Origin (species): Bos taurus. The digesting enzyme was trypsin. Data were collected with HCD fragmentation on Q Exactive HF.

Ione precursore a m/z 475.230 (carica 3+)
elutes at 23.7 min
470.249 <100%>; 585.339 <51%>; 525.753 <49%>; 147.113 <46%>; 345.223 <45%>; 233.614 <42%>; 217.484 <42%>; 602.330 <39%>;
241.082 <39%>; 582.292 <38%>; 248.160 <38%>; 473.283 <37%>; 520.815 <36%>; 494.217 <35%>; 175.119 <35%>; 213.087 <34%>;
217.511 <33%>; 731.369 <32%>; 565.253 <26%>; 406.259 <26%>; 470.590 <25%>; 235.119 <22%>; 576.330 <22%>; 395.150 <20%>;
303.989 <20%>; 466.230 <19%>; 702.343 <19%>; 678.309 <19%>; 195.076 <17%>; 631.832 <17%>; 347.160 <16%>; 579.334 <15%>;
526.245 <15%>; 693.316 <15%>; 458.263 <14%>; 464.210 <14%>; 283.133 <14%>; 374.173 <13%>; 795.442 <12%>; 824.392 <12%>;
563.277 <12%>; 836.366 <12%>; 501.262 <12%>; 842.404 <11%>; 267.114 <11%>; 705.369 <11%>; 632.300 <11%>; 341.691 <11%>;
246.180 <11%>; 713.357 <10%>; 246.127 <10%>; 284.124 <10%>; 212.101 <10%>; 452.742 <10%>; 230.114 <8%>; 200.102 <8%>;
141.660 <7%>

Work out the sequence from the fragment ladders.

The uncharged mass of the precursor at m/z 475.230 (3+) is 1422.668 Da.

y ladder as read from the C-terminus, with water plus a proton (19.018) as the base:
y1 175.119: +156.101 = R
y3 345.223: +170.104 = a mass that would fit A + V, or G + L/I
y4 473.283: +128.060 = Q
y5 602.330: +129.047 = E
y6 731.369: +129.039 = E
MH+ - last y ion: 692.31 = a gap, left open

Reading from the N-terminal end, the b series starts at a proton (1.007):
b2 235.119: +234.112 = a mass that would fit A + Y, or F + S, or H + P
b3 395.150: +160.031 = C(+57.02)
b4 494.217: +99.067 = V
b5 565.253: +71.036 = A
b6 693.316: +128.063 = Q

From these steps alone: <gap 234.112>C(cam)VAQEEQ<gap 170.104>R.

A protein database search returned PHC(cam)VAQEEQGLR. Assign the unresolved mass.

Gap 234.112 -> PH (234.112)
Gap 170.104 -> GL (170.106)
Its calculated mass is 1422.667 Da, and the precursor gives 1422.668.

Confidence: confident, 99%
Peaks accounted for:
  175.119 y(1) +R
  345.223 y(3) +GL
  473.283 y(4) +Q
  602.330 y(5) +E
  731.369 y(6) +E
  235.119 b(2) +PH
  395.150 b(3) +C(cam)
  494.217 b(4) +V
  565.253 b(5) +A
  283.133 b(5)^2
  693.316 b(6) +Q
  347.160 b(6)^2
  713.357 y(6)-18
  842.404 y(7)-17